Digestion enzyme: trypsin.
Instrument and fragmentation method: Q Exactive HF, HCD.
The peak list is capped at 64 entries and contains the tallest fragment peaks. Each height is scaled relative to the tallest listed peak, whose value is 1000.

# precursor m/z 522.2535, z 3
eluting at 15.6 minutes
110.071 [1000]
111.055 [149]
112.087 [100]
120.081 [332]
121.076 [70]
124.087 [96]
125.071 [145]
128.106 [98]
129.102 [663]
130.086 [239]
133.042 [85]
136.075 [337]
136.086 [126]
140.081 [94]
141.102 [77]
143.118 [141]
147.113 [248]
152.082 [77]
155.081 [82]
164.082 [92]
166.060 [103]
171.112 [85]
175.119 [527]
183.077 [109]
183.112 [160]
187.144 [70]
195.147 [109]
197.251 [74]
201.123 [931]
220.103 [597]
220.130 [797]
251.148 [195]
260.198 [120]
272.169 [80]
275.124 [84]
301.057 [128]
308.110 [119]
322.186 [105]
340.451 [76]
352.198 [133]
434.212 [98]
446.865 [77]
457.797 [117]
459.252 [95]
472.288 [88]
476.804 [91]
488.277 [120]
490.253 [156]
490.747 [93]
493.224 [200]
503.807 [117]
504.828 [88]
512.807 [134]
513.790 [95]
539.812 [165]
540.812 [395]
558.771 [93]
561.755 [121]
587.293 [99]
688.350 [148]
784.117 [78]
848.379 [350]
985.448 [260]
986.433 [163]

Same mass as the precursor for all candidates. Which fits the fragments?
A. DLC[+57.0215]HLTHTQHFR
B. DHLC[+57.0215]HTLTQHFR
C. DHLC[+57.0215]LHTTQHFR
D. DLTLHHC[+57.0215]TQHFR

Answer D: DLTLHHC[+57.0215]TQHFR. A count of matched b and y ions gives 5 for A, 5 for B, 5 for C and 9 for D.

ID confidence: very strong, 99%
Fragment assignments: 110.071 H immonium | 112.087 R-NH3 immonium | 120.081 F immonium | 133.042 C(cam) immonium | 175.119 y1 | 201.123 a2 | 322.186 y2 | 352.198 internal TLH | 459.252 y3 | 493.224 y7(2+) | 561.755 y8(2+) | 587.293 y4 | 688.350 y5 | 848.379 y6 | 985.448 y7